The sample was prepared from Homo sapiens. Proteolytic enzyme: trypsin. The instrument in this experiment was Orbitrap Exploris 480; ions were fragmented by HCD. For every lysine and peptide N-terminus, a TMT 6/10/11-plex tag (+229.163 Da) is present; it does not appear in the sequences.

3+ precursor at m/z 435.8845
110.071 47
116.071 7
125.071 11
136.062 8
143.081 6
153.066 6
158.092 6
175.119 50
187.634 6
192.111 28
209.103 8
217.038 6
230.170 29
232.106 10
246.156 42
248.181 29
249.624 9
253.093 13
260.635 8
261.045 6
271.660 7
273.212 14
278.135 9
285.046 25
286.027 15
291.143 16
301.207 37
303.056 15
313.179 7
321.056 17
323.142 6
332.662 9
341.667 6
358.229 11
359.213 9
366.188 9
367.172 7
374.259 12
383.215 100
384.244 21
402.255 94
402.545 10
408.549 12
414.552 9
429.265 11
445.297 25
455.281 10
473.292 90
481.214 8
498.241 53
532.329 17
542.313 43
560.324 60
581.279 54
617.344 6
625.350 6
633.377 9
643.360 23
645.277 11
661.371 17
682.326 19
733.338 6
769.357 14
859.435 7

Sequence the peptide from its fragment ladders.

With a charge of 3+, the precursor at m/z 435.8845 amounts to 1304.632 Da as a neutral molecule.

The y ions, taken from the C-terminus, build up from water plus a proton (19.018):
y1 175.119: +156.101 = R
y2 246.156: +71.037 = A
y3 383.215: +137.059 = H
y4 498.241: +115.026 = D
y5 645.277: +147.036 = M(+15.99)
From the last y ion to the whole peptide (MH+): 660.36 = a stretch of undetermined residues

b series, read from the N-terminus, beginning at a proton (1.007):
b1 301.207: +300.200 = A with the terminal +229.16
b2 402.255: +101.048 = T
b3 473.292: +71.037 = A
b4 560.324: +87.032 = S
b5 661.371: +101.047 = T

Sequence matched: ATASTM[+15.9949]DHAR (theoretical mass 1304.635 Da).

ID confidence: 0.99
Peaks accounted for: 110.071: imm(H); 158.092: y1-NH3; 175.119: y1; 192.111: y3++; 209.103: int. HA; 230.170: whole tag; 246.156: y2; 249.624: y4++; 253.093: int. DH; 273.212: a1; 291.143: y5-CH4SO++; 301.207: b1; 323.142: y5++; 366.188: y3-NH3; 374.259: a2; 383.215: y3; 384.244: b2-H2O; 402.255: b2; 414.552: p-CH4SO+++; 445.297: a3; 455.281: b3-H2O; 473.292: b3; 481.214: y4-NH3; 498.241: y4; 532.329: a4; 542.313: b4-H2O; 560.324: b4; 581.279: y5-CH4SO; 633.377: a5; 643.360: b5-H2O; 645.277: y5; 661.371: b5; 682.326: y6-CH4SO; 769.357: y7-CH4SO; 859.435: b7-CH4SO